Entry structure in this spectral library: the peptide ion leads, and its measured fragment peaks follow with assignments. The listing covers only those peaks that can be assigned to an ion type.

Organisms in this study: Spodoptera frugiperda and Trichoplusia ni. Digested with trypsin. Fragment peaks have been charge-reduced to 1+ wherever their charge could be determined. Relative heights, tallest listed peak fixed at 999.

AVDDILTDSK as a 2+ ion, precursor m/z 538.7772
906.439:999 [y8]; 143.118:568 [a2]; 171.113:222 [b2]; 563.304:193 [y5]
450.220:116 [y4]; 234.145:112 [y2]; 129.102:107 [y1-H2O]; 401.164:89 [b4]
676.391:88 [y6]; 791.414:84 [y7]; 344.146:74 [internal DDI]
ID confidence: 0.99

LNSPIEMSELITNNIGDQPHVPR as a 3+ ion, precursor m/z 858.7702
905.464:999 [y8]; 272.172:816 [y2]; 733.410:615 [y6]; 1347.685:508 [y12]
605.353:477 [y5]; 228.134:378 [b2]; 1132.582:239 [y10]; 1246.630:233 [y11]
1018.544:211 [y9]; 1460.757:205 [y13]; 340.186:178 [internal PIE]; 200.140:177 [a2]
371.240:173 [y3]; 175.120:169 [y1]; 183.149:159 [internal PI-CO]; 315.166:150 [b3]
1573.838:128 [y14]; 674.343:109 [y12(2+)]; 211.109:77 [b2-NH3]; 471.225:74 [internal PIEM]
427.221:70 [internal SPIE]; 215.140:70 [internal IT]; 1025.515:69 [y18(2+)]; 211.145:66 [internal PI]
983.444:66 [b9-H2O]
ID confidence: 0.99

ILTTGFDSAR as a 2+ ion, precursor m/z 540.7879
854.401:999 [y8]; 199.181:327 [a2]; 753.354:282 [y7]; 652.306:276 [y6]
227.176:172 [b2]; 967.485:172 [y9]; 949.475:93 [y9-H2O]; 333.188:91 [y3]
836.386:78 [y8-H2O]; 595.285:66 [y5]; 448.216:41 [y4]; 531.781:30 [precursor-H2O(2+)]
203.103:23 [internal TT]; 215.139:21 [internal LT]; 328.223:20 [b3]; 185.093:19 [internal TT-H2O]
175.120:17 [y1]; 310.213:12 [b3-H2O]; 187.145:11 [internal LT-CO]; 411.262:10 [b4-H2O]
ID confidence: 0.99